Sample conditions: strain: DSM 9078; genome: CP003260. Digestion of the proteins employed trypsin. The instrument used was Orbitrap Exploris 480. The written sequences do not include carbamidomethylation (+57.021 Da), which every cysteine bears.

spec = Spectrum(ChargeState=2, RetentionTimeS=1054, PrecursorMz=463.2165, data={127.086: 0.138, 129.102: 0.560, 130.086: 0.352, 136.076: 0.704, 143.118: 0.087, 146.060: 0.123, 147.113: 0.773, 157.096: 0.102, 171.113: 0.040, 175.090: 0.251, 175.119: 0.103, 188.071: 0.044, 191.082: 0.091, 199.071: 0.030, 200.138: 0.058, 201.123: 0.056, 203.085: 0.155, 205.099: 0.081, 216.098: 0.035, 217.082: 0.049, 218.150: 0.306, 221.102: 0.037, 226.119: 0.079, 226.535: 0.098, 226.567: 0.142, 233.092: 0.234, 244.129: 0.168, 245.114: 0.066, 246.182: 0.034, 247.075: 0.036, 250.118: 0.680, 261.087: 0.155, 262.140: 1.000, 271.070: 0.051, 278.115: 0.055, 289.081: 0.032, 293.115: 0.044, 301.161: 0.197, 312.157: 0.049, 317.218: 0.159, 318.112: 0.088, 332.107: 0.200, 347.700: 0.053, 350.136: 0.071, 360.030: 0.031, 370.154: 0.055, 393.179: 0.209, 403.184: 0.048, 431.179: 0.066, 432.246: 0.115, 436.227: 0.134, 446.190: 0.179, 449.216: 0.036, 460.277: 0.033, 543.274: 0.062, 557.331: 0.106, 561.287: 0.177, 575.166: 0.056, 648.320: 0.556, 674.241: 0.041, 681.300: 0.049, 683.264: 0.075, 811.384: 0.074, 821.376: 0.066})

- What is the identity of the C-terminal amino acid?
  Lysine, i.e. K.

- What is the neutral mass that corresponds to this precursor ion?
  Using (m/z − 1.00728) × 2, the mass is 924.418 Da.

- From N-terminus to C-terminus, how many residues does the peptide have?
  8 amino acid residues.

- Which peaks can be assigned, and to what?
  147.113 y(1), 136.076 imm(Y), 250.118 a(2), 129.102 y(1)-H2O, 648.320 y(6), 130.086 y(1)-NH3, 218.150 y(2), 332.107 int. SED, 561.287 y(5), 317.218 y(3), 261.087 b(2)-NH3, 432.246 y(4), 143.118 int. VA-CO, 811.384 y(7), 431.179 int. SEDV, 543.274 y(5)-H2O, 200.138 y(2)-H2O, 201.123 y(2)-NH3, 278.115 b(2), 217.082 int. SE, 171.113 int. VA, 199.071 int. SE-H2O

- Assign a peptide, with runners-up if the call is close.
  1) NYSEDVAK | confident

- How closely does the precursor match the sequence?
  Error in ppm: -0.5 (calculated m/z 463.2167).